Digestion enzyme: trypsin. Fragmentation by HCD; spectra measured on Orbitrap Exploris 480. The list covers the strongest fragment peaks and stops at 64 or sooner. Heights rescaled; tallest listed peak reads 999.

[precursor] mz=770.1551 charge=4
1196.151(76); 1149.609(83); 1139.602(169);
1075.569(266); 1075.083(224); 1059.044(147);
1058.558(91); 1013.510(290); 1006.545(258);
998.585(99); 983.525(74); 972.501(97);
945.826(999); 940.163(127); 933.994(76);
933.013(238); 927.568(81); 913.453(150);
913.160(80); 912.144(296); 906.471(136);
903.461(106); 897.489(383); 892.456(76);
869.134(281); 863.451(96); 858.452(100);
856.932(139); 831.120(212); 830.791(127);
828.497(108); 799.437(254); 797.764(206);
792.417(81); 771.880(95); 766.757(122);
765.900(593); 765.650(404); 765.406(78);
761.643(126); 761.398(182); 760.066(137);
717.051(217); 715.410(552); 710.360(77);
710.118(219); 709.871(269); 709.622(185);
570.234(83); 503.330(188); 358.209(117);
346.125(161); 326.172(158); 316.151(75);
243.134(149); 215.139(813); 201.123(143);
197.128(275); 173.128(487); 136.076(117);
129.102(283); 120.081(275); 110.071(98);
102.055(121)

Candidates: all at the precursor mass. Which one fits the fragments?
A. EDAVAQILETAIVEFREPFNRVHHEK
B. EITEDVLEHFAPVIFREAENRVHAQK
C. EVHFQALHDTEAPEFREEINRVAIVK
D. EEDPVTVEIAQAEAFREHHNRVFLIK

(B)

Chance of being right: 0.99
Peak annotations:
mz,ion
945.826,y24^3+
215.139,a2
765.900,p-17^4+
765.650,p-18^4+
897.489,y15^2+
912.144,y23^3+
1013.510,b17^2+
129.102,y1-18
869.134,y22^3+
120.081,Imm-F
197.128,internal-PV
709.871,y24^4+ iso1
1006.545,y17^2+
799.437,y13^2+
933.013,y16^2+
1075.083,y18^2+
710.118,y24^4+ iso2
717.051,y18^3+
831.120,y21^3+ iso1
797.764,y20^3+
709.622,y24^4+
1139.602,y19^2+
346.125,internal-TED
326.172,b3-18
243.134,b2
760.066,y19^3+
830.791,y21^3+
102.055,a1
110.071,Imm-H
570.234,b5-18
1196.151,y20^2+
983.525,y25^3+